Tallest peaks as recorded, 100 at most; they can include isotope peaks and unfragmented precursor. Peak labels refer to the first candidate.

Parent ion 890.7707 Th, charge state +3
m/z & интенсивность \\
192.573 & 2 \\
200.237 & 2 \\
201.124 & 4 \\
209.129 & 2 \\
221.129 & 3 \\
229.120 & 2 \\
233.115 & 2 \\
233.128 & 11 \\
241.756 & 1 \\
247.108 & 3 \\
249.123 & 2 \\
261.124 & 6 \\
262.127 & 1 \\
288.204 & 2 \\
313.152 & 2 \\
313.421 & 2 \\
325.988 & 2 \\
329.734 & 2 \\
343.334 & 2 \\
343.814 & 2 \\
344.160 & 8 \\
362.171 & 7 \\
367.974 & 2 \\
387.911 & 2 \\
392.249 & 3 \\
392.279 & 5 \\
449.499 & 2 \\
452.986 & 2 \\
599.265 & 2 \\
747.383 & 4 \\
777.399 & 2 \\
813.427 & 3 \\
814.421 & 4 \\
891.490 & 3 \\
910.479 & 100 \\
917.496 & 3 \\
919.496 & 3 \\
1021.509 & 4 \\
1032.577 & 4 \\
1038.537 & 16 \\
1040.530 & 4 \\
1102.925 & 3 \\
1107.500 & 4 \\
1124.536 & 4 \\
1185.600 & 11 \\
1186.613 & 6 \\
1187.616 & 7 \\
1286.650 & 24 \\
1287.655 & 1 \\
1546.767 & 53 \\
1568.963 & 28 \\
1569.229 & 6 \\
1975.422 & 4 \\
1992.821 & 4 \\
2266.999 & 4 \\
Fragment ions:
288.204	y2 +LR
813.427	y6
910.479	y7 +P
1038.537	y8 +Q
1185.600	y9 +F
1286.650	y10 +T
1546.767	y12 +PY
1124.536	b9
1021.509	y8-17
1107.500	b9-17
221.129	internal TF-28
233.128	internal PY-28
249.123	internal TF
261.124	internal PY
313.152	internal QPS
344.160	internal PYT-18
362.171	internal PYT
262.127	internal PY M+1
1186.613	y9 M+1
1187.616	y9 M+2
1287.655	y10 M+1
Peptide: QYKENSNFLPYTFQPSQFYLR [highly likely]
PTMs: none; Precursor error: -0.4 ppm; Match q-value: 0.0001; Organism: Schistosoma mansoni; Observed mass: 2669.290 Da

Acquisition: The sample material stems from Schistosoma mansoni. The sample: material: esophageal fragment; time: adult, 45 days after mouse infection. Proteins were proteolysed with trypsin.